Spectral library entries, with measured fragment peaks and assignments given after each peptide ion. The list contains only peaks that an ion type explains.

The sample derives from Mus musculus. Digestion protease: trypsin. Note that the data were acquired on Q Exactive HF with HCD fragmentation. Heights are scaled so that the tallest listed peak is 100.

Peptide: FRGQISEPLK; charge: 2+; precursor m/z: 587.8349
(101.071 | 1) imm(Q)
(102.056 | 5) imm(E)
(120.081 | 9) imm(F)
(129.102 | 27) y1-H2O
(130.086 | 27) y1-NH3
(147.113 | 51) y1
(173.128 | 3) internal IS-CO
(183.149 | 11) internal PL-CO
(199.071 | 2) internal SE-H2O
(201.124 | 4) internal IS
(211.144 | 10) internal PL
(217.082 | 2) internal SE
(227.102 | 2) internal EP
(242.186 | 1) y2-H2O
(260.197 | 8) y2
(287.151 | 6) b2-NH3
(304.177 | 4) b2
(314.134 | 3) internal SEP
(339.239 | 3) y3-H2O
(345.189 | 2) b6²⁺
(357.250 | 48) y3
(400.706 | 5) b7-H2O²⁺
(409.711 | 5) b7²⁺
(449.234 | 2) b8-H2O²⁺
(458.238 | 9) b8²⁺
(468.282 | 2) y4-H2O
(472.233 | 1) b4-NH3
(486.290 | 2) y4
(489.259 | 3) b4
(573.325 | 5) y5
(574.346 | 5) a5
(578.829 | 5) precursor-H2O²⁺
(579.325 | 7) precursor-NH3²⁺
(602.343 | 10) b5
(661.380 | 1) a6
(671.362 | 4) b6-H2O
(686.408 | 2) y6
(689.375 | 9) b6
(790.422 | 21) a7
(800.410 | 4) b7-H2O
(818.417 | 100) b7
(871.488 | 8) y8
(915.469 | 4) b8
(1000.559 | 25) a9
(1010.565 | 2) y9-NH3
(1028.555 | 31) b9
Certainty: 99%

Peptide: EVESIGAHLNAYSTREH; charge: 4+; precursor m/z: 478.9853
(102.055 | 61) a1
(110.072 | 54) imm(H)
(136.076 | 95) imm(Y)
(156.077 | 24) y1
(171.076 | 14) internal ST-H2O
(189.088 | 10) internal ST
(199.071 | 16) internal ES-H2O
(201.123 | 78) a2
(209.103 | 3) internal AH
(211.108 | 41) b2-H2O
(217.082 | 12) internal ES
(223.155 | 4) internal HL-CO
(229.119 | 11) b2
(251.150 | 8) internal HL
(258.146 | 3) internal SIG
(266.124 | 27) internal GAH
(271.639 | 3) y4²⁺
(315.154 | 16) y5²⁺
(340.153 | 7) b3-H2O
(365.196 | 3) internal HLN
(379.209 | 13) internal IGAH
(396.687 | 10) y6²⁺
(409.866 | 31) y10³⁺
(427.182 | 7) b4-H2O
(432.208 | 3) y7²⁺
(433.547 | 9) y11³⁺
(436.231 | 3) internal AHLN
(441.220 | 10) y3
(452.554 | 51) y12³⁺
(489.226 | 8) y8²⁺
(490.249 | 13) y13³⁺
(519.262 | 4) y14³⁺
(536.767 | 4) y9-H2O²⁺
(542.268 | 21) y4
(545.766 | 13) y9²⁺
(614.298 | 27) y10²⁺
(629.301 | 100) y5
(649.813 | 7) y11²⁺
(669.819 | 11) y12-NH3²⁺
(678.326 | 65) y12²⁺
(726.350 | 4) y13-NH3²⁺
(734.867 | 11) y13²⁺
(778.388 | 6) y14²⁺
(792.364 | 30) y6
(863.395 | 17) y7
(977.445 | 31) y8
(1090.527 | 22) y9
Certainty: 99%

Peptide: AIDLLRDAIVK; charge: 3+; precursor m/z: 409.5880
(129.102 | 36) y1-H2O
(130.087 | 31) y1-NH3
(147.113 | 51) y1
(157.134 | 100) a2
(185.128 | 15) b2
(201.124 | 9) internal ID-CO
(228.171 | 2) y2-H2O
(229.118 | 2) internal ID
(246.181 | 22) y2
(300.157 | 3) b3
(342.202 | 1) internal IDL
(399.233 | 1) b7²⁺
(407.762 | 3) y7²⁺
(430.302 | 6) y4
(464.302 | 10) y8²⁺
(521.818 | 63) y9²⁺
(569.347 | 2) y10-H2O²⁺
(578.359 | 7) y10²⁺
(578.858 | 8) y10²⁺ M+1
(654.429 | 1) a6
(682.425 | 7) b6
(769.455 | 15) a7
(797.454 | 56) b7
(1042.623 | 1) y9
Certainty: 95%

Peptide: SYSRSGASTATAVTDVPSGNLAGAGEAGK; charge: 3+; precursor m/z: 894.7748
(129.103 | 7) y1-H2O
(136.076 | 3) imm(Y)
(143.118 | 1) internal AV-CO
(147.112 | 5) y1
(171.112 | 4) internal AV
(173.092 | 3) internal TA
(204.134 | 3) y2
(217.081 | 5) internal TD
(223.107 | 3) a2
(242.114 | 1) internal PSG
(251.103 | 1) b2
(272.161 | 2) internal TAV
(275.172 | 6) y3
(298.139 | 2) internal VTD-H2O
(316.151 | 6) internal VTD
(356.156 | 3) internal PSGN
(440.201 | 1) b9-H2O²⁺
(461.235 | 6) y5
(469.239 | 3) internal PSGNL
(475.721 | 2) b10-H2O²⁺
(484.725 | 1) b10²⁺
(485.229 | 1) b10²⁺ M+1
(526.244 | 20) b11-H2O²⁺
(532.275 | 3) y6
(535.248 | 7) b11²⁺
(555.777 | 1) y13-H2O²⁺
(561.763 | 29) b12-H2O²⁺
(564.786 | 37) y13²⁺
(570.768 | 10) b12²⁺
(581.276 | 1) b5
(589.294 | 17) y7
(611.296 | 6) b13-H2O²⁺
(614.318 | 4) y14²⁺
(620.301 | 7) b13²⁺
(660.332 | 13) y8
(661.816 | 5) b14-H2O²⁺
(670.829 | 6) b14²⁺
(709.326 | 5) b7
(719.337 | 5) b15-H2O²⁺
(719.837 | 8) b15-NH3²⁺
(728.347 | 6) b15²⁺
(768.862 | 3) b16-H2O²⁺
(773.408 | 4) y9
(796.363 | 3) b8
(870.429 | 1) y10-NH3
(879.396 | 1) b9-H2O
(887.446 | 3) y10
(897.408 | 5) b9
(944.484 | 7) y11
(968.444 | 10) b10
(1031.515 | 9) y12
(1041.498 | 1) a11
(1051.480 | 4) b11-H2O
(1069.497 | 8) b11
(1110.550 | 6) y13-H2O
(1111.543 | 6) b24²⁺
(1112.533 | 5) a12
(1128.566 | 100) y13
(1140.527 | 21) b12
(1227.640 | 6) y14
(1239.597 | 9) b13
(1342.659 | 6) y15
(1443.703 | 9) y16
(1455.675 | 18) b15
(1554.740 | 13) b16
Certainty: 99%

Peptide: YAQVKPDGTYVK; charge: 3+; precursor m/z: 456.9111
(101.071 | 9) imm(Q)
(129.102 | 65) y1-H2O
(130.086 | 24) y1-NH3
(136.076 | 100) imm(Y)
(147.113 | 28) y1
(207.113 | 28) a2
(228.170 | 4) y2-H2O
(235.108 | 7) b2
(246.180 | 5) y2
(299.169 | 3) internal AQV
(363.164 | 2) b3
(390.200 | 2) y7²⁺
(534.216 | 2) internal PDGTY
(558.804 | 10) y10-H2O²⁺
(559.301 | 13) y10-NH3²⁺
(567.311 | 6) y5
(603.329 | 11) y11²⁺
(633.287 | 2) internal PDGTYV
(682.337 | 3) y6
(761.384 | 5) y7-H2O
(779.395 | 34) y7
(907.489 | 8) y8
(960.474 | 1) b9
(1006.547 | 3) y9
Certainty: 99%